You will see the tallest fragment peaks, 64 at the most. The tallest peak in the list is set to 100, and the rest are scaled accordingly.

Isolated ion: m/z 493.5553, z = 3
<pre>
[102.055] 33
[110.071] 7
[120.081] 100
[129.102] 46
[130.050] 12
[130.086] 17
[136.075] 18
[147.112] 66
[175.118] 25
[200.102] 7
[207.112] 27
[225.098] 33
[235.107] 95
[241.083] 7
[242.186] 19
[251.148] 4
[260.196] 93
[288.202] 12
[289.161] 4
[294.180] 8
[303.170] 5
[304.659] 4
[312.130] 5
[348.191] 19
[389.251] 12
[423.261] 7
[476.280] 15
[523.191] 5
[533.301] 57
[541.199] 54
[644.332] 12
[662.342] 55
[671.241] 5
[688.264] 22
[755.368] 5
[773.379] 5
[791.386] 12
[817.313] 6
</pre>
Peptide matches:
1. SHSNDFEEGSTIR, probability 99%
PTMs: none; Error: +0.5 ppm; Cleavages seen: 10 of 12; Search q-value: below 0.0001; Protein match: Nucleoporin POM152 (POM152, P39685); Precursor neutral mass: 1477.644 Da
Marked peaks:
<pre>
[102.055] 33 = imm E
[110.071] 7 = imm H
[120.081] 100 = imm F
[129.102] 46 = ?
[130.050] 12 = ?
[130.086] 17 = ?
[136.075] 18 = ?
[147.112] 66 = ?
[175.118] 25 = y1
[200.102] 7 = ?
[207.112] 27 = ?
[225.098] 33 = b2
[235.107] 95 = ?
[241.083] 7 = ?
[242.186] 19 = ?
[251.148] 4 = ?
[260.196] 93 = ?
[288.202] 12 = y2
[289.161] 4 = ?
[294.180] 8 = ?
[303.170] 5 = ?
[304.659] 4 = ?
[312.130] 5 = b3
[348.191] 19 = ?
[389.251] 12 = y3
[423.261] 7 = ?
[476.280] 15 = y4
[523.191] 5 = b5-H2O
[533.301] 57 = y5
[541.199] 54 = b5
[644.332] 12 = y6-H2O
[662.342] 55 = y6
[671.241] 5 = b6-NH3
[688.264] 22 = b6
[755.368] 5 = ?
[773.379] 5 = y7-H2O
[791.386] 12 = y7
[817.313] 6 = b7
</pre>

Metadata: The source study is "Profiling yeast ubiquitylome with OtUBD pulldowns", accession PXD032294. The sample was sourced from Saccharomyces cerevisiae. Conditions of this sample: material: whole cell lysate, affinity pulldown eluate; medium: YPD; time: mid-exponential phase. Enzymatic digestion was performed using trypsin. These spectra were measured on Q Exactive.